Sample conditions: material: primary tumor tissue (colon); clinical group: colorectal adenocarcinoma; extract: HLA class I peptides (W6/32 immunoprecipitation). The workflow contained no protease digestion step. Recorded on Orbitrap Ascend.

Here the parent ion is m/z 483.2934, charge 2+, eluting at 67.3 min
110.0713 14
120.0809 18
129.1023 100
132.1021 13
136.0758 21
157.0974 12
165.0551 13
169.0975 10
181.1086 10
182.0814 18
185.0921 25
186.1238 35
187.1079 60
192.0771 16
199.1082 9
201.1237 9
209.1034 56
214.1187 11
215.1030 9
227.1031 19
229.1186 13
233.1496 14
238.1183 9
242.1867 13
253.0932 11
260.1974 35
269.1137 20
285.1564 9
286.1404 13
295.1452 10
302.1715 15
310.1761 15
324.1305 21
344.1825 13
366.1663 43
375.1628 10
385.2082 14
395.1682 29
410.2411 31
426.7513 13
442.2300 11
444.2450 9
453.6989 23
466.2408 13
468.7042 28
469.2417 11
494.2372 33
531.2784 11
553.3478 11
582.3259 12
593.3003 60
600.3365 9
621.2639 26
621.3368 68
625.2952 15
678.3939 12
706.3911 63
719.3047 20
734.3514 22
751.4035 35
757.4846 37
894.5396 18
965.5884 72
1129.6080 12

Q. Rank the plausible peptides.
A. AHDGIVIKI
Confidence in the match: 99%

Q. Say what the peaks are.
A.
immonium H 110.0713
y1 132.1021
a2 181.1086
b2 209.1034
y2-H2O 242.1867
y2 260.1974
internal DGI 286.1404
b3 324.1305
internal DGIV 385.2082
a5 466.2408
b5 494.2372
b6 593.3003
a7 678.3939
b7 706.3911
y7 757.4846
y8 894.5396

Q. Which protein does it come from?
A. Zinc finger protein 777 (ZNF777, Q9ULD5), residues 363 to 371.

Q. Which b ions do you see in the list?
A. b2, b3, b5, b6 and b7.

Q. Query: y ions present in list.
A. y1, y2, y7 and y8.